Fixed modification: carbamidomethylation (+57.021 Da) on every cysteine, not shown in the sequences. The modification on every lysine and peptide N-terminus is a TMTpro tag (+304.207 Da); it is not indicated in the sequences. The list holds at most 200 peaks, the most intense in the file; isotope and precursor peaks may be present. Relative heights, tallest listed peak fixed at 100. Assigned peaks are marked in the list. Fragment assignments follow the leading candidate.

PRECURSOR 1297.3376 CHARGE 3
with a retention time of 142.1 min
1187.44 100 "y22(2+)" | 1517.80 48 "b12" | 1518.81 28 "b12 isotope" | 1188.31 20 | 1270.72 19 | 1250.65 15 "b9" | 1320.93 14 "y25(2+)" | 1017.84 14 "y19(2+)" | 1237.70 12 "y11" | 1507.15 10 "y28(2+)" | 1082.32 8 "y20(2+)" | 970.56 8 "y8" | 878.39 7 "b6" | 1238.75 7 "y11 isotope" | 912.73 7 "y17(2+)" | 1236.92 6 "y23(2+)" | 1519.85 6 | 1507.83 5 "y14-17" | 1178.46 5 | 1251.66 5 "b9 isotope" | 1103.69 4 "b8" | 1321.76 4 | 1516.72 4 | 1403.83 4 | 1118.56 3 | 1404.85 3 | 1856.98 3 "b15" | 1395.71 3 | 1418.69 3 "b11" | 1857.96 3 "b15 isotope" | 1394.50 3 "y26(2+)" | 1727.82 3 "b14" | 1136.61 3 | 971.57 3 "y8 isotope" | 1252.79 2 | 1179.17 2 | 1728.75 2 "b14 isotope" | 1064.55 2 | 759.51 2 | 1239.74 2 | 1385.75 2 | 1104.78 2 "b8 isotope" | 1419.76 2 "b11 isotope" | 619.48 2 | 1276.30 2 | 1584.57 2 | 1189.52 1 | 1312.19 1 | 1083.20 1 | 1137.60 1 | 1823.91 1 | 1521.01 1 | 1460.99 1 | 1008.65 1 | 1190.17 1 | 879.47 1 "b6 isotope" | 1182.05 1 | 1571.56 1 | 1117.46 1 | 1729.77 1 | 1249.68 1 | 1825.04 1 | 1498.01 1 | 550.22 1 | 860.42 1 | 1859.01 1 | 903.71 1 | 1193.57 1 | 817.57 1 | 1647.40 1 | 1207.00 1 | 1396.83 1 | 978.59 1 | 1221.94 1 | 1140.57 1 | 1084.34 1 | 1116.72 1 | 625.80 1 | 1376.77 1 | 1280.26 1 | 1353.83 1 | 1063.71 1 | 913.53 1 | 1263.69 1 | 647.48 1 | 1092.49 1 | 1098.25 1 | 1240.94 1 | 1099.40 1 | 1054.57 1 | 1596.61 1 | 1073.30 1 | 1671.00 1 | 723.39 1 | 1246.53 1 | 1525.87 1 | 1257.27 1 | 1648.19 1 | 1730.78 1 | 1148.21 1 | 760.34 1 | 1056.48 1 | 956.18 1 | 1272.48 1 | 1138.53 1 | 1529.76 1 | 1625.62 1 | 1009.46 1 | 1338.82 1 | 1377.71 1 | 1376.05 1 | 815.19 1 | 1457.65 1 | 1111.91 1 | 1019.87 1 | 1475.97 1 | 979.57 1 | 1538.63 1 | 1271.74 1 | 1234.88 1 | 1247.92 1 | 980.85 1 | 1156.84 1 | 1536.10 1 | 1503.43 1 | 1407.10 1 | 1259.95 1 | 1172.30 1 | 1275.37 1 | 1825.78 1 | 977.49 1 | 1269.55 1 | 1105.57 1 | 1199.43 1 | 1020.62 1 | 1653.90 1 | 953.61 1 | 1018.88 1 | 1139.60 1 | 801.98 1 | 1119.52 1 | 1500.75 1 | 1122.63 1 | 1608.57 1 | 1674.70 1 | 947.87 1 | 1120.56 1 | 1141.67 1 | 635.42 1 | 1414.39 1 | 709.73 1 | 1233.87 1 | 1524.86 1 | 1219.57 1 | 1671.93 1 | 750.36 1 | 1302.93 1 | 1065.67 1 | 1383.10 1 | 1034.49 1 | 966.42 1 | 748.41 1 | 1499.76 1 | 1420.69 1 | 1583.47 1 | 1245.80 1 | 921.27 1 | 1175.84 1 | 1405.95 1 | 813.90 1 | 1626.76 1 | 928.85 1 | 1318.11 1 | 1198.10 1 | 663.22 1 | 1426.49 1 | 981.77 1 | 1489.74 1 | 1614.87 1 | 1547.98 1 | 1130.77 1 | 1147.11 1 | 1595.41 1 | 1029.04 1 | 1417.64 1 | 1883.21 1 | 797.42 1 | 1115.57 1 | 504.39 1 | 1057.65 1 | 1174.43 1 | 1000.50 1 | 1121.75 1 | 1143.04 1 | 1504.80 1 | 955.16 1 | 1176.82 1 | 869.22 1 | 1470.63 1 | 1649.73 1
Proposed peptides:
  GDGESQPQFPAVPLEPLPTTEGTPGLPLQQAEER (prob. 90%)
Modified residues: only the fixed ones | Elemental formula: C165[13C]7H270N42[15N]2O58 | Explained intensity: 61% | Source protein: 182 kDa tankyrase-1-binding protein (TNKS1BP1, Q9C0C2) | Location: 556-589 | Neutral mass: 3888.991 Da | Residues the ladder does not order: G1-Q6, P7-Q8, P10-A11, P13-L14, P16-L17, P18-T23, P24-L26, P27-R34

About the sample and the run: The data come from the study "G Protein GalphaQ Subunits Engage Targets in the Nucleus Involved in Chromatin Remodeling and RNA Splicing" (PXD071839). The origin of the sample is Homo sapiens. Experimental condition: strain: HEK293A; material: cells; extract: streptavidin pulldown of biotinylated proteins; multiplexed conditions: Galphaq(Q209L)-TurboID, Galphaq(wild type)-TurboID, TurboID-CaaX control. enzyme=trypsin. Which instrument and fragmentation? Orbitrap Fusion and CID. Expect fragment mass errors of up to 0.5 m/z.